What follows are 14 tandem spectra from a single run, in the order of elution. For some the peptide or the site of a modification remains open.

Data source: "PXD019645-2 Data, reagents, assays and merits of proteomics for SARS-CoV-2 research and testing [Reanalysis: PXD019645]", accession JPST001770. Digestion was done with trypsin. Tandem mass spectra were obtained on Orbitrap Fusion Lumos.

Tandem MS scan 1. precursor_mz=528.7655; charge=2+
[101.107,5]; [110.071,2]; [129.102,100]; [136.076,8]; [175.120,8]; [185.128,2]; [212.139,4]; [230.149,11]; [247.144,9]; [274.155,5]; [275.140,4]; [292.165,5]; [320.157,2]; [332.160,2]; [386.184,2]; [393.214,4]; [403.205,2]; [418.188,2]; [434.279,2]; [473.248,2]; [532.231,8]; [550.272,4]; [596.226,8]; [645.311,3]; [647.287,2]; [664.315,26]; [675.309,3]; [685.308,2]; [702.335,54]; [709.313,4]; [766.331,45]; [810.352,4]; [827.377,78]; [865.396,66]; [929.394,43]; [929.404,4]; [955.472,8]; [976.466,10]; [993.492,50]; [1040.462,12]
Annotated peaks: {"175.12": "y1", "403.21": "y3", "550.27": "y4", "664.32": "y5", "827.38": "y6", "955.47": "y7", "230.15": "b2", "393.21": "b3", "647.29": "y5-NH3", "810.35": "y6-NH3", "212.14": "b2-H2O", "101.11": "imm K", "136.08": "imm Y"}
Proposed peptides:
1. TKYNFNNR (prob. 99%)

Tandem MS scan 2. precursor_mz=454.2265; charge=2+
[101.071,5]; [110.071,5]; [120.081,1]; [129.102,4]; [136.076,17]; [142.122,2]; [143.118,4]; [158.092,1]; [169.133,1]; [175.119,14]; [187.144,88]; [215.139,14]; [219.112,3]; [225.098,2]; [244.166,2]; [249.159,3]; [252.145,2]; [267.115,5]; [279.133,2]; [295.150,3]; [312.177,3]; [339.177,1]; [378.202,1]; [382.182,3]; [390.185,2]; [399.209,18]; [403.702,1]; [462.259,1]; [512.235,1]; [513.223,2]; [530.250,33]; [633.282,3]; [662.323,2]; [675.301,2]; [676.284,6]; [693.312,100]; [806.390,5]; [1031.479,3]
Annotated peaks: {"175.12": "y1", "312.18": "y2", "399.21": "y3", "530.25": "y4", "693.31": "y5", "806.39": "y6", "403.70": "y6++", "215.14": "b2", "378.20": "b3", "158.09": "y1-NH3", "295.15": "y2-NH3", "382.18": "y3-NH3", "512.24": "y4-H2O", "513.22": "y4-NH3", "675.30": "y5-H2O", "676.28": "y5-NH3", "187.14": "a2", "225.10": "internal-SH", "110.07": "imm H", "136.08": "imm Y"}
Proposed peptides:
1. TLYMSHR (prob. 99%)

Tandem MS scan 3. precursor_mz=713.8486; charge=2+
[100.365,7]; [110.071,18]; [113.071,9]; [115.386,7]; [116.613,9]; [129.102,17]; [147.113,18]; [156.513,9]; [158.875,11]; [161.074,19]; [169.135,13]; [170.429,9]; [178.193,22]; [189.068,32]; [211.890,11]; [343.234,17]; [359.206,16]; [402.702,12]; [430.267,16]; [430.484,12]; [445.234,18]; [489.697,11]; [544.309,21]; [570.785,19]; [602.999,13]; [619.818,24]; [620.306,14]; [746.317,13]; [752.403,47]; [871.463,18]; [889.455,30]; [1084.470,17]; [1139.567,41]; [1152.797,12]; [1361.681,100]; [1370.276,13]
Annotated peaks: {"147.11": "y1", "343.23": "y3", "430.27": "y4", "544.31": "y5", "752.40": "y7", "889.46": "y8", "445.23": "y8++", "1139.57": "y10", "619.82": "y11++", "189.07": "b2", "1084.47": "b10", "129.10": "y1-H2O", "871.46": "y8-H2O", "161.07": "a2", "110.07": "imm H"}
Proposed peptides:
1. GMVSYHAHNSPVK (prob. 99%)

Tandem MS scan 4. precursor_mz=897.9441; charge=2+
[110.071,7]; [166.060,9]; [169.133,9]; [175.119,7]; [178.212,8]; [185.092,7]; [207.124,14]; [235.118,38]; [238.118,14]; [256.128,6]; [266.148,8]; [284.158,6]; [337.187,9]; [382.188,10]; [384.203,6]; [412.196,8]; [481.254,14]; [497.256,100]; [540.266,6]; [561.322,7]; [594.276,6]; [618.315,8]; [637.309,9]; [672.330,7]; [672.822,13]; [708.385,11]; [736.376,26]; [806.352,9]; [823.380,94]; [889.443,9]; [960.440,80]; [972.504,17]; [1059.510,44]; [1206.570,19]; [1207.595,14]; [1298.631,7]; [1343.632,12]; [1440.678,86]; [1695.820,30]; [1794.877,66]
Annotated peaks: {"175.12": "y1", "497.26": "y4", "823.38": "y7", "960.44": "y8", "1059.51": "y9", "1206.57": "y10", "1343.63": "y11", "672.33": "y11++", "1440.68": "y12", "1695.82": "y15", "284.16": "b3", "736.38": "b7", "972.50": "b9", "1298.63": "b12", "594.28": "y5-H2O", "806.35": "y7-NH3", "266.15": "b3-H2O", "337.19": "b4-H2O", "169.13": "a2", "708.39": "a7", "889.44": "precursor-NH3++", "1794.88": "precursor", "185.09": "internal-PS", "207.12": "internal-PH-CO", "235.12": "internal-PH", "238.12": "internal-PSA-H2O", "256.13": "internal-PSA", "382.19": "internal-PHF", "384.20": "internal-HFV", "481.25": "internal-PHFV", "618.32": "internal-PHFVH", "637.31": "internal-PSAPHF", "110.07": "imm H"}
Proposed peptides:
1. VPSAPHFVHPNDHANR (prob. 99%)

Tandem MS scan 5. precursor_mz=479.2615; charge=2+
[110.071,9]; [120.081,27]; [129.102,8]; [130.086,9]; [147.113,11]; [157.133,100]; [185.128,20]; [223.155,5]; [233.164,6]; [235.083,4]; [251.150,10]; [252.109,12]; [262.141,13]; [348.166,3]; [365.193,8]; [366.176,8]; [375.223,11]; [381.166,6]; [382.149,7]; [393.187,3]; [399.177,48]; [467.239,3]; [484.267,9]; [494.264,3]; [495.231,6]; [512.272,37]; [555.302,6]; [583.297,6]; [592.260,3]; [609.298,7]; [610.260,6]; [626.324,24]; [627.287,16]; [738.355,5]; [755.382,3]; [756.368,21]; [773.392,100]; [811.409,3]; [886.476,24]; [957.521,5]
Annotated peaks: {"147.11": "y1", "262.14": "y2", "375.22": "y3", "626.32": "y5", "773.39": "y6", "886.48": "y7", "185.13": "b2", "583.30": "b5", "811.41": "b7", "129.10": "y1-H2O", "130.09": "y1-NH3", "609.30": "y5-NH3", "755.38": "y6-H2O", "756.37": "y6-NH3", "157.13": "a2", "555.30": "a5", "223.16": "internal-HI-CO", "251.15": "internal-HI", "252.11": "internal-NH", "365.19": "internal-NHI", "366.18": "internal-HID", "399.18": "internal-FNH", "110.07": "imm H", "120.08": "imm F"}
Proposed peptides:
1. ALFNHIDK (prob. 99%)

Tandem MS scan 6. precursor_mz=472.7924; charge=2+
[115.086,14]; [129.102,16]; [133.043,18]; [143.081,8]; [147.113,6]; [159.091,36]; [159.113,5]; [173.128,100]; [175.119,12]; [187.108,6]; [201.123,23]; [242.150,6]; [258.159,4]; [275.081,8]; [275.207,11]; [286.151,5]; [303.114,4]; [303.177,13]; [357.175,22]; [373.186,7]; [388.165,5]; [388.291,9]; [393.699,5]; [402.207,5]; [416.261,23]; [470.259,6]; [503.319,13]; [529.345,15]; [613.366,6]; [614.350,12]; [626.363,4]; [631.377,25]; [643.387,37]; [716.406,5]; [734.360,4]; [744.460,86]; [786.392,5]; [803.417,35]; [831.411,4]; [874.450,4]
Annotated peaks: {"147.11": "y1", "275.21": "y2", "388.29": "y3", "503.32": "y4", "631.38": "y5", "744.46": "y6", "201.12": "b2", "129.10": "y1-H2O", "613.37": "y5-H2O", "614.35": "y5-NH3", "173.13": "a2", "242.15": "internal-IQ", "357.18": "internal-IQD", "470.26": "internal-IIQD"}
Proposed peptides:
1. SIIQDLKK (prob. 99%)

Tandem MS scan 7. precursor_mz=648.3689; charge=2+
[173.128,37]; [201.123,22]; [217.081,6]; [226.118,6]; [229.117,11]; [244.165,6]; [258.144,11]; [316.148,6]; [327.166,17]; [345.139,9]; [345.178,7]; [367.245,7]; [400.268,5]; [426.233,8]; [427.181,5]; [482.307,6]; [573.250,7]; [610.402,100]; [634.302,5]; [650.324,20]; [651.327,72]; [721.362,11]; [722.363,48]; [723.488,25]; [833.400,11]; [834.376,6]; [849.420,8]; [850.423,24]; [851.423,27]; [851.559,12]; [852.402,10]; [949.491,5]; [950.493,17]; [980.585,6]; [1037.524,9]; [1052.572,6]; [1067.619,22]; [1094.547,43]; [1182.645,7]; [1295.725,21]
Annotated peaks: {"244.17": "y2", "400.27": "y3", "610.40": "y5", "723.49": "y6", "980.59": "y8", "1067.62": "y9", "1182.65": "y10", "229.12": "b2", "316.15": "b3", "573.25": "b5", "1052.57": "b9", "427.18": "b4-H2O", "201.12": "a2", "1295.73": "precursor", "345.14": "internal-SEQ", "367.25": "internal-PLR"}
Proposed peptides:
1. LDSEQLPLRPK (prob. 99%)

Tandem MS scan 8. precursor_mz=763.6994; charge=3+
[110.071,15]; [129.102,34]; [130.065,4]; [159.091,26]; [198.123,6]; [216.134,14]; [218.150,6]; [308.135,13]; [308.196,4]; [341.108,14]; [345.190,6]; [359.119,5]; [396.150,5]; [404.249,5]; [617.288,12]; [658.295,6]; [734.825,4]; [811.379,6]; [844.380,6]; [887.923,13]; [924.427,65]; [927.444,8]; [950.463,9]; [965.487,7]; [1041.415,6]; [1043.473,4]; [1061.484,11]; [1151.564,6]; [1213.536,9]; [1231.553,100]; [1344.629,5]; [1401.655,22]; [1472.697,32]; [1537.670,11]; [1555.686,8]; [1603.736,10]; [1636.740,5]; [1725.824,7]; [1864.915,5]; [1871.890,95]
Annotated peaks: {"218.15": "y2", "404.25": "y4", "950.46": "y9", "887.92": "y16++", "1871.89": "y17", "129.10": "y1-H2O", "927.44": "y17-H2O++", "110.07": "imm H"}
Proposed peptides:
1. DSSKPPFSLENHSAC(cam)LDSVAK (prob. 90%)

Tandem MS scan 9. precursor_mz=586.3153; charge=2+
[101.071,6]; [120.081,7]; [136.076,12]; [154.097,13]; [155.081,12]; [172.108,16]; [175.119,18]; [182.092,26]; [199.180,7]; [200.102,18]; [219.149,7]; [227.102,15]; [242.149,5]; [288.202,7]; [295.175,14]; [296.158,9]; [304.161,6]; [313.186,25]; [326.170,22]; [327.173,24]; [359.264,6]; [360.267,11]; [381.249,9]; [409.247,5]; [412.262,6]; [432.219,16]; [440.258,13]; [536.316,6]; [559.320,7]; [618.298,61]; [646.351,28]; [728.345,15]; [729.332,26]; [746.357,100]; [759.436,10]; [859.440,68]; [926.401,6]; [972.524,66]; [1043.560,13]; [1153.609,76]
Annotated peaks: {"175.12": "y1", "304.16": "y2", "432.22": "y3", "618.30": "y4", "746.36": "y5", "859.44": "y6", "972.52": "y7", "1043.56": "y8", "200.10": "b2", "313.19": "b3", "728.35": "y5-H2O", "729.33": "y5-NH3", "182.09": "b2-H2O", "295.18": "b3-H2O", "296.16": "b3-NH3", "409.25": "b4-NH3", "536.32": "b5-H2O", "101.07": "a1", "172.11": "a2", "242.15": "internal-IQ"}
Proposed peptides:
1. QALIQWQER (prob. 99%)

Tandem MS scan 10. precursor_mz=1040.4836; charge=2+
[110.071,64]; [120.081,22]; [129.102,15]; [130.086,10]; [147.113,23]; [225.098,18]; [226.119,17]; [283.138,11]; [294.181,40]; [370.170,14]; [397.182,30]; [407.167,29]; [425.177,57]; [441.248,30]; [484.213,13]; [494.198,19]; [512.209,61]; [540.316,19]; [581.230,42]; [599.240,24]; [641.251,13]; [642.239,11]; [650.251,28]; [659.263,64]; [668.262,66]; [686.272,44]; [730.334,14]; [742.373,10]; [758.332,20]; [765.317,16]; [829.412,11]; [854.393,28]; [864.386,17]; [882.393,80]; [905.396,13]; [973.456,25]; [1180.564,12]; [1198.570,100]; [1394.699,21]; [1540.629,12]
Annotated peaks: {"147.11": "y1", "294.18": "y2", "441.25": "y3", "540.32": "y4", "742.37": "y6", "829.41": "y7", "973.46": "y9", "1198.57": "y11", "1394.70": "y13", "425.18": "b4", "512.21": "b5", "599.24": "b6", "686.27": "b7", "882.39": "b9", "129.10": "y1-H2O", "130.09": "y1-NH3", "1180.56": "y11-H2O", "407.17": "b4-H2O", "494.20": "b5-H2O", "581.23": "b6-H2O", "668.26": "b7-H2O", "765.32": "b8-H2O", "864.39": "b9-H2O", "397.18": "a4", "484.21": "a5", "854.39": "a9", "225.10": "internal-SH", "226.12": "internal-PQ", "283.14": "internal-PQG", "370.17": "internal-PQGS", "110.07": "imm H", "120.08": "imm F"}
Proposed peptides:
1. (ac)-ASSHSSSPVPQGSSSDVFFK (prob. 99%)

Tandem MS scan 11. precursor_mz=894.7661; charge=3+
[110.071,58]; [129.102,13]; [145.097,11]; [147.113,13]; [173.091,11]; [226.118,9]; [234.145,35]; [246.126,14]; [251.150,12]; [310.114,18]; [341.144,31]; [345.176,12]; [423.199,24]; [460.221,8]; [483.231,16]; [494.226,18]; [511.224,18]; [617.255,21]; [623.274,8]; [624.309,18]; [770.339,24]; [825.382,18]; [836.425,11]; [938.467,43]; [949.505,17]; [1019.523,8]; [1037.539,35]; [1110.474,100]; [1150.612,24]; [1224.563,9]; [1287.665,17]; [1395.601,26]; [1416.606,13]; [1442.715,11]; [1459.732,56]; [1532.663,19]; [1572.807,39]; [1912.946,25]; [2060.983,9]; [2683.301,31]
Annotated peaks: {"147.11": "y1", "234.15": "y2", "494.23": "y4", "623.27": "y5", "770.34": "y6", "1110.47": "y9", "1395.60": "y12", "1532.66": "y13", "173.09": "b2", "511.22": "b5", "624.31": "b6", "825.38": "b8", "938.47": "b9", "1037.54": "b10", "1150.61": "b11", "1287.67": "b12", "1459.73": "b14", "1572.81": "b15", "1912.95": "b18", "129.10": "y1-H2O", "345.18": "y3-H2O", "1019.52": "b10-H2O", "145.10": "a2", "483.23": "a5", "226.12": "internal-PQ", "251.15": "internal-HL", "310.11": "internal-HGD", "341.14": "internal-PQD", "423.20": "internal-LHGD", "617.26": "internal-PQDFE", "110.07": "imm H"}
Proposed peptides:
1. TANSHLSNLVLHGDIPQDFEMESK (prob. 99%)

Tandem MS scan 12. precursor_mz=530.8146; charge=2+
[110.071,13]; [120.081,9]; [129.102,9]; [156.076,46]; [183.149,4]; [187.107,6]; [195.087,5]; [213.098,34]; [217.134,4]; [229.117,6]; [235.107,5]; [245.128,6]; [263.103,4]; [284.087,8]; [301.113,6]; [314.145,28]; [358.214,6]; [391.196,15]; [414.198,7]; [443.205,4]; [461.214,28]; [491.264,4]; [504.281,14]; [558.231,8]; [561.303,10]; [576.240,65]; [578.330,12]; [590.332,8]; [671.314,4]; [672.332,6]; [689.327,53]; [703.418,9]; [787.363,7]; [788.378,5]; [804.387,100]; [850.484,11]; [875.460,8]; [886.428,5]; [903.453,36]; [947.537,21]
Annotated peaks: {"491.26": "y4", "590.33": "y5", "703.42": "y6", "850.48": "y7", "947.54": "y8", "358.21": "b3", "129.10": "y1-H2O", "183.15": "a2", "120.08": "imm F"}
Proposed peptides:
1. LPFIVVMNK (prob. 90%)

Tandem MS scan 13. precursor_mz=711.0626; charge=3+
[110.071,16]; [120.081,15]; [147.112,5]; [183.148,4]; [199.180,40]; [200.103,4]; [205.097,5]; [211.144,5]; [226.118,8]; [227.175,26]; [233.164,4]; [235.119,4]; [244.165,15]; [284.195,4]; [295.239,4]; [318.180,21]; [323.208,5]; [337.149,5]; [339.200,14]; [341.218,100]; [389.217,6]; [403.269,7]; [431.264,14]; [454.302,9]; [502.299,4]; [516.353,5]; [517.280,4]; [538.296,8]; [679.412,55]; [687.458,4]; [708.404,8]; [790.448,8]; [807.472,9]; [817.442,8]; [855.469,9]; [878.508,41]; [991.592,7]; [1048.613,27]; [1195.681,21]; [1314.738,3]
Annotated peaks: {"147.11": "y1", "817.44": "y7", "235.12": "b2", "687.46": "b6", "1314.74": "b11", "110.07": "imm H", "120.08": "imm F"}
Proposed peptides:
1. HPLLLLHQSFQPLESIMK (prob. 60%)

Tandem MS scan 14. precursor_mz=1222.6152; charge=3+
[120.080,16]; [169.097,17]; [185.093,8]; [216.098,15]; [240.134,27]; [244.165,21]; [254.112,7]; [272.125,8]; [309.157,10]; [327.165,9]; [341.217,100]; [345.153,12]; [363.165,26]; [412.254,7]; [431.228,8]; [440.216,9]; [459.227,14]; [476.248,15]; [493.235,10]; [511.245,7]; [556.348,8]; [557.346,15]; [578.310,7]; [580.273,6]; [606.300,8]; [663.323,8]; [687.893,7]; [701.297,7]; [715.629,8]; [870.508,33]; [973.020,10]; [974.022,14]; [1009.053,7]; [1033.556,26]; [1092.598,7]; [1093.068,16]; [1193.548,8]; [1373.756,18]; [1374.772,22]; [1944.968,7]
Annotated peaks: {"244.17": "y2", "341.22": "y3", "412.25": "y4", "870.51": "y8", "1373.76": "y12", "973.02": "y19++", "216.10": "b2", "363.17": "b3", "476.25": "b4", "345.15": "b3-H2O", "459.23": "b4-NH3", "606.30": "b5-NH3", "663.32": "b6-NH3", "1193.55": "b11-H2O", "169.10": "internal-PA", "185.09": "internal-SP", "240.13": "internal-PAA", "254.11": "internal-SPS-H2O", "272.13": "internal-SPS", "327.17": "internal-SPAA", "440.22": "internal-PSSPA", "120.08": "imm F"}
Proposed peptides:
1. QSFLFGTQNTSPSSPAAPAASSASPMFKPIFTAPPK (prob. 90%)